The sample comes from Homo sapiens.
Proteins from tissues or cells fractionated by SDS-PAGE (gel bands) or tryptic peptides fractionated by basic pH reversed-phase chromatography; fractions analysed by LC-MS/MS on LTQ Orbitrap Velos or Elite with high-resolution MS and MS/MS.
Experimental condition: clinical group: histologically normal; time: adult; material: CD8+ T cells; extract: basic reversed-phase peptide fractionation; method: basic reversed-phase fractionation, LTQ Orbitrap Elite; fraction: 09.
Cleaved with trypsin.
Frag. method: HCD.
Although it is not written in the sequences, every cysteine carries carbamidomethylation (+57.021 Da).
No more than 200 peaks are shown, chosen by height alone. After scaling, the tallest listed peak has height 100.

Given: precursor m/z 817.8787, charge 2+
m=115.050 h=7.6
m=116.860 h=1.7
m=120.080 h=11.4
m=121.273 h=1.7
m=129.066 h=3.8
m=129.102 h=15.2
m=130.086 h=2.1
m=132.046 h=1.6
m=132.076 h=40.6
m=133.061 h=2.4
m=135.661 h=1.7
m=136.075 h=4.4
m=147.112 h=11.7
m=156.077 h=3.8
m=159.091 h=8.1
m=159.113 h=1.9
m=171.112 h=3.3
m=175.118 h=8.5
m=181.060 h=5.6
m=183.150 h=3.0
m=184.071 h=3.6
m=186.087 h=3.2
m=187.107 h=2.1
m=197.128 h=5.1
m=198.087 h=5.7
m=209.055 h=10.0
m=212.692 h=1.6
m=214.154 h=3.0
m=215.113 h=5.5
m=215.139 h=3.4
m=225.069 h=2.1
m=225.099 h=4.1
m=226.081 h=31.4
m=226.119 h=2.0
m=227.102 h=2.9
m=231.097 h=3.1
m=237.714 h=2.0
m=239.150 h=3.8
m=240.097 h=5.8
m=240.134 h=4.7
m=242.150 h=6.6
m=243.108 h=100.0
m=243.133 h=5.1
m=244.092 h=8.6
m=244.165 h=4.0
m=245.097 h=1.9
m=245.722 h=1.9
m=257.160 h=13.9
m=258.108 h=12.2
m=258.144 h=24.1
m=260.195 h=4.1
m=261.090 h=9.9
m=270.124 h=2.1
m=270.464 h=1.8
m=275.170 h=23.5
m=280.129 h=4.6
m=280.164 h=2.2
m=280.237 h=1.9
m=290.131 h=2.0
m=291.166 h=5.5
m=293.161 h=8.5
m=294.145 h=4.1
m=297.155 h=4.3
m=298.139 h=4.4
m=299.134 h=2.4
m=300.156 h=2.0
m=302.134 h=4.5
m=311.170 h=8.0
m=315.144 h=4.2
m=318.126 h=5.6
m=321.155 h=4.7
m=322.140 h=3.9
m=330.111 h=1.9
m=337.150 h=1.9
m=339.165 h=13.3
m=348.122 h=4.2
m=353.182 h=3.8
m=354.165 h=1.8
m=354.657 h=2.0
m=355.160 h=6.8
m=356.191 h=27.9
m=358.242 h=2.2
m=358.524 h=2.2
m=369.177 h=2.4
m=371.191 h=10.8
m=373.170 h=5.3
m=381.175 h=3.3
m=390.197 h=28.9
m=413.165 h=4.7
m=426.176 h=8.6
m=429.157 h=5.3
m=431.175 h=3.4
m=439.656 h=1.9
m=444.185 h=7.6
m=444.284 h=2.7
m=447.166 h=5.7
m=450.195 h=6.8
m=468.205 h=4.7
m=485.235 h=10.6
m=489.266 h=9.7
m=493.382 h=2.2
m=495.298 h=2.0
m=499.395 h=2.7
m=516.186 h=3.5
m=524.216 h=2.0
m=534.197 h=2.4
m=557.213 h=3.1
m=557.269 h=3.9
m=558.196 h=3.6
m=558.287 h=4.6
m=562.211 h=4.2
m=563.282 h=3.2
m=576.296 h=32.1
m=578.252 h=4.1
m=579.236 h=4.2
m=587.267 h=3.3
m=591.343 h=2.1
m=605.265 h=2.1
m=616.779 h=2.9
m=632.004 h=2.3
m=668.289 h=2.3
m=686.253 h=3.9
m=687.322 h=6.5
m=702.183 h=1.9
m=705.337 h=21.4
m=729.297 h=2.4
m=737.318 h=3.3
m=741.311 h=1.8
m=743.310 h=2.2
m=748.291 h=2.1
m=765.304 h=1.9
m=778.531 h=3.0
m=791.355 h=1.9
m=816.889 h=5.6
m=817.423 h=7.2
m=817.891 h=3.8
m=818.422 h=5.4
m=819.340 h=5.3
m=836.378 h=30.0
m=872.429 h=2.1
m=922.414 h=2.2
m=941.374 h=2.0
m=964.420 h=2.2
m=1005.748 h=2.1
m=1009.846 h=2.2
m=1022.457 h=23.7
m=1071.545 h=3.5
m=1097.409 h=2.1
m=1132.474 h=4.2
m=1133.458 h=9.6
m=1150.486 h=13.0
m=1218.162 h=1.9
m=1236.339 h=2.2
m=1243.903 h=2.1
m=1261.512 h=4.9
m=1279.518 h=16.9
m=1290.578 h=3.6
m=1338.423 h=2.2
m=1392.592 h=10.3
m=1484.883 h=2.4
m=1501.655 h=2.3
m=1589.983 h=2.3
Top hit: NQLEQWMESVDQK (very strong)
Theoretical neutral mass: 1633.7406 Da
Intensity explained: 56%
Organism: Homo sapiens
Neutral mass: 1633.743 Da
Residues whose order the peaks leave open: N1-Q2
Annotated peaks: 147.112 -> y1; 275.170 -> y2; 390.197 -> y3; 489.266 -> y4; 576.296 -> y5; 705.337 -> y6; 836.378 -> y7; 1022.457 -> y8; 243.108 -> b2; 356.191 -> b3; 485.235 -> b4; 129.102 -> y1-H2O; 130.086 -> y1-NH3; 257.160 -> y2-H2O; 258.144 -> y2-NH3; 373.170 -> y3-NH3; 558.287 -> y5-H2O; 687.322 -> y6-H2O; 225.099 -> b2-H2O; 226.081 -> b2-NH3; 339.165 -> b3-NH3; 468.205 -> b4-NH3; 215.113 -> a2; 159.113 -> int(SV-CO); 187.107 -> int(SV); 214.154 -> int(QL-CO); 215.139 -> int(LE-CO); 240.097 -> int(EQ-H2O); 242.150 -> int(QL); 243.133 -> int(LE); 244.092 -> int(DQ); 258.108 -> int(EQ); 261.090 -> int(ME); 290.131 -> int(WM-CO); 302.134 -> int(SVD); 315.144 -> int(QW); 318.126 -> int(WM); 330.111 -> int(MES-H2O); 348.122 -> int(MES); 353.182 -> int(QLE-H2O); 371.191 -> int(QLE); 426.176 -> int(EQW-H2O); 429.157 -> int(WME-H2O); 431.175 -> int(ESVD); 444.185 -> int(EQW); 447.166 -> int(WME); 534.197 -> int(WMES); 557.269 -> int(LEQW); 159.091 -> Imm-W; 245.097 -> int(DQ) M+1